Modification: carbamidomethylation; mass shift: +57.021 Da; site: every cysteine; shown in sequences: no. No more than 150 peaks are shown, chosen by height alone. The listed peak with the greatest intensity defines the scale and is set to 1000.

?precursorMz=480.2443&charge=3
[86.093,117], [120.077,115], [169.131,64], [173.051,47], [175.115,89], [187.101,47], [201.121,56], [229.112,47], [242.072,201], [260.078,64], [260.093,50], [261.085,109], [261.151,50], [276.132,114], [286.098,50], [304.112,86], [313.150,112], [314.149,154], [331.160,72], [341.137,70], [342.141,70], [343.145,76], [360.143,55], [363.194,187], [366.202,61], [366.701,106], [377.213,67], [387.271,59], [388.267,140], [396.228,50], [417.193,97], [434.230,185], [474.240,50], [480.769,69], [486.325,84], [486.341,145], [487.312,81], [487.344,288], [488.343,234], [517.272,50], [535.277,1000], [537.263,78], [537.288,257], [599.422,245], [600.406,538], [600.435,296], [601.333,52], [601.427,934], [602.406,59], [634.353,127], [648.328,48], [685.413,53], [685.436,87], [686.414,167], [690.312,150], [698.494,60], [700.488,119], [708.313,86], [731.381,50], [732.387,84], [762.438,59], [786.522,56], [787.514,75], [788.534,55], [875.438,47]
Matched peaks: y1 +R 175.115 | y3 +TS 363.194 | y4 +A 434.230 | y5 +T 535.277 | y6 +V 634.353 | y7++ +P 366.202 | y9 +GS 875.438 | b3 +TSD 304.112 | b4 +I 417.193 | b7 +FGS 708.313 | y5-H2O 517.272 | b3-H2O 286.098 | parent-H2O+++ 474.240 | L/I immonium 86.093 | F immonium 120.077
ID: TSDIFGSPVTATSR (very strong)
Mods: none
Molecular formula: C61H99N17O23
Theoretical neutral mass: 1437.7100 Da
Intensity explained: 27%
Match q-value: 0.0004
Organism: Homo sapiens
Measured neutral mass: 1437.711 Da

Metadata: Organism of origin: Homo sapiens. Conditions of this sample: strain: 201B7 induced pluripotent stem cell line (passage 32); material: cell lysate tryptic digest. The sample was digested using trypsin. Instrument for these spectra: TripleTOF 5600.